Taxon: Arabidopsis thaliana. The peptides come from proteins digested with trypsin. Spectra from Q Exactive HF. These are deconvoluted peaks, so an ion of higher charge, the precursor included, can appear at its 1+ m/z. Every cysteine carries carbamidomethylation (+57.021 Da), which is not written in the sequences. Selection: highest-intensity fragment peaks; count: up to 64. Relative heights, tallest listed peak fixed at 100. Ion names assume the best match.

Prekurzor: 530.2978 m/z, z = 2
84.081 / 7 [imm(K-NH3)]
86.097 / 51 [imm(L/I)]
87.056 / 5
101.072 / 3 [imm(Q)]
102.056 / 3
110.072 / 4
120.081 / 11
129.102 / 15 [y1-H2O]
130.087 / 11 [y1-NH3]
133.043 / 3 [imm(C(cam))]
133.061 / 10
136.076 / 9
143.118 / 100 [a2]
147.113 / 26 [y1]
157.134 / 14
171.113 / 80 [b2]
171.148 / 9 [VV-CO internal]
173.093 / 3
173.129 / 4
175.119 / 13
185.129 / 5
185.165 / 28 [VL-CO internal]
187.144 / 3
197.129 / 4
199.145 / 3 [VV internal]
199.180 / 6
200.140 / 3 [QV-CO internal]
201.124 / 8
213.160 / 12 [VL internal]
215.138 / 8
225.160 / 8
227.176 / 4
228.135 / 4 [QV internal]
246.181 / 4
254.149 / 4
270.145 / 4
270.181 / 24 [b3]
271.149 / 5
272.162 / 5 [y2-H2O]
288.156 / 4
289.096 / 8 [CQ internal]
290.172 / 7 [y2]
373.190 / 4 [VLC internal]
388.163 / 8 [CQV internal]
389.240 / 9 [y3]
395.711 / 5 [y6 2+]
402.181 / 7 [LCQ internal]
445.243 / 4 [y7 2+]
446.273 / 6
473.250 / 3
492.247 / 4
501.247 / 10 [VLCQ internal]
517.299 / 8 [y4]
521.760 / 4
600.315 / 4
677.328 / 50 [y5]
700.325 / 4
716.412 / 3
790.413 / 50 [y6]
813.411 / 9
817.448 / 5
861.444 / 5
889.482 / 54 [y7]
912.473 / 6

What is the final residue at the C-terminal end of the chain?
Lysine, written K.

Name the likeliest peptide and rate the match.
1. AVVLCQVE(me)K | probable

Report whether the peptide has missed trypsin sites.
Missed sites: 0.

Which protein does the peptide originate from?
Dynamin-2A (DRP2A, Q9SE83), residues 755 to 763; the same sequence is also encoded elsewhere (other genes: 8).